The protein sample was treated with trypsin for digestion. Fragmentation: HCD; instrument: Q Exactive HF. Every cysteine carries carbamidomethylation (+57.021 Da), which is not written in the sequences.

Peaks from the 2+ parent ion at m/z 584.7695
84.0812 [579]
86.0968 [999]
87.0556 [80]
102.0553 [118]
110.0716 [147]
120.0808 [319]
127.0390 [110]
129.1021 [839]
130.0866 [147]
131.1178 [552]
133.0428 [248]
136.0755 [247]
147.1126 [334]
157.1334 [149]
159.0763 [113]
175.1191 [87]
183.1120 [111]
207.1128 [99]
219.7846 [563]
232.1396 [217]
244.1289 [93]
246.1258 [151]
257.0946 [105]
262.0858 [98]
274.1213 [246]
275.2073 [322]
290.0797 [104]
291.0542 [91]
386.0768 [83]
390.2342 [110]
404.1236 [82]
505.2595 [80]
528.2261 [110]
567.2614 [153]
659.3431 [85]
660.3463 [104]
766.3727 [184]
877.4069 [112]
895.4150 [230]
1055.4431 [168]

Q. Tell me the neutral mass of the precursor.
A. Take the m/z, subtract 1.00728, multiply what remains by 2, and you get 1167.524 Da.

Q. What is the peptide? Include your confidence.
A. LCENFDDKK
Chance of being right: 99%

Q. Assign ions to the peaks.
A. 147.1126: y1 | 275.2073: y2 | 390.2342: y3 | 505.2595: y4 | 766.3727: y6 | 895.4150: y7 | 1055.4431: y8 | 528.2261: y8++ | 274.1213: b2 | 129.1021: y1-H2O | 130.0866: y1-NH3 | 244.1289: y4-H2O++ | 877.4069: y7-H2O | 246.1258: a2 | 262.0858: int CE-CO | 290.0797: int CE | 404.1236: int CEN | 84.0812: imm K-NH3 | 86.0968: imm L/I | 87.0556: imm N | 102.0553: imm E | 120.0808: imm F | 133.0428: imm C(cam)

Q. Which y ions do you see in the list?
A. y1, y2, y3, y4, y6, y7 and y8.

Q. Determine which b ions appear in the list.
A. b2.

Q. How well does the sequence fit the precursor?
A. The calculated m/z is 584.7688, so the error is +1.2 ppm.

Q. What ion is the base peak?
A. The peak at m/z 86.0968 is assigned to imm L/I, which represents the immonium ion of leucine or isoleucine.